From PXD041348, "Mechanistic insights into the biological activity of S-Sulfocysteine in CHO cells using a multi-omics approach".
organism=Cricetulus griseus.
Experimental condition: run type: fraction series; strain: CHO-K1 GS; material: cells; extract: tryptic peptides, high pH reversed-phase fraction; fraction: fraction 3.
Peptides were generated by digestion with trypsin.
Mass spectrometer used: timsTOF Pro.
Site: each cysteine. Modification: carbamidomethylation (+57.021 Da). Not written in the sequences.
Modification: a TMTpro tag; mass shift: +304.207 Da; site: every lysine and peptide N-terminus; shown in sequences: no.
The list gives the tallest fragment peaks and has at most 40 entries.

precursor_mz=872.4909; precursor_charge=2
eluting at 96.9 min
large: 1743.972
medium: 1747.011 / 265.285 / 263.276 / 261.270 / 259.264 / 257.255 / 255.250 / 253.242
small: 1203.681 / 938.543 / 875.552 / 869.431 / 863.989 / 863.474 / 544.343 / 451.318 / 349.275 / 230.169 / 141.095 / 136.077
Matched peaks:
y1 +K 451.318
y5 875.552
b6 869.431
prec-H2O^2+ 863.474
prec-NH3^2+ 863.989
prec 1743.972
imm. Y 136.077
Sequence: SSGT[-18.0106]SYPDVLK (0.10); or S[-18.0106]SGTSYPDVLK (0.10); or SS[-18.0106]GTSYPDVLK (0.10); or SSGTS[-18.0106]YPDVLK (0.10); or another sequence or form (0.60)